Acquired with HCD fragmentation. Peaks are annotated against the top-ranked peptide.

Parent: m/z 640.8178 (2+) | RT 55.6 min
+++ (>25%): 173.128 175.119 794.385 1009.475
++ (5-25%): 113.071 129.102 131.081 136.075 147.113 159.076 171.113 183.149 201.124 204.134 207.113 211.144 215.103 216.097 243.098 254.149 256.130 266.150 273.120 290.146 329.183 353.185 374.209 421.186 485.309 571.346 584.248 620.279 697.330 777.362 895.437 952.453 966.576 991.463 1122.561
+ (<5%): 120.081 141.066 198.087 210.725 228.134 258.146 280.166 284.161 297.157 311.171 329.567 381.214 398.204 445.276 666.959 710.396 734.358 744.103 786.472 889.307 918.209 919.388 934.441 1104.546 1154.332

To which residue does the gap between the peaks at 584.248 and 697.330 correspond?
Spacing 113.082 -> leucine or isoleucine (L/I), residue mass 113.084.

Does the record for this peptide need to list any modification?
The answer is no.

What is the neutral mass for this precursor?
Take the m/z, subtract 1.00728, multiply what remains by 2, and you get 1279.621 Da.

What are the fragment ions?
175.119: y1 | 290.146: y2 | 421.186: y3 | 584.248: y4 | 697.330: y5 | 794.385: y6 | 895.437: y7 | 952.453: y8 | 1009.475: y9 | 1122.561: y10 | 159.076: b2 | 329.183: b4 | 273.120: y2-NH3 | 777.362: y6-NH3 | 934.441: y8-H2O | 991.463: y9-H2O | 1104.546: y10-H2O | 141.066: b2-H2O | 254.149: b3-H2O | 311.171: b4-H2O | 131.081: a2 | 171.113: int LG | 173.128: int SL-CO | 183.149: int PL-CO | 198.087: int GGT-H2O | 201.124: int SL | 211.144: int PL | 216.097: int GGT | 228.134: int LGG | 256.130: int GTP | 258.146: int SLG | 374.209: int PLY | 620.279: int PLYMD | 136.075: imm. Y

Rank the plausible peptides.
ASLGGTPLYMDR 0.99

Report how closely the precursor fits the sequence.
The m/z calculates to 640.8188, so the error is -1.6 ppm.

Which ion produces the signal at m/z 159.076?
At m/z 159.076: b2, corresponding to the first 2 residues (AS), charge 1+.

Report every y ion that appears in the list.
y1, y2, y3, y4, y5, y6, y7, y8, y9 and y10.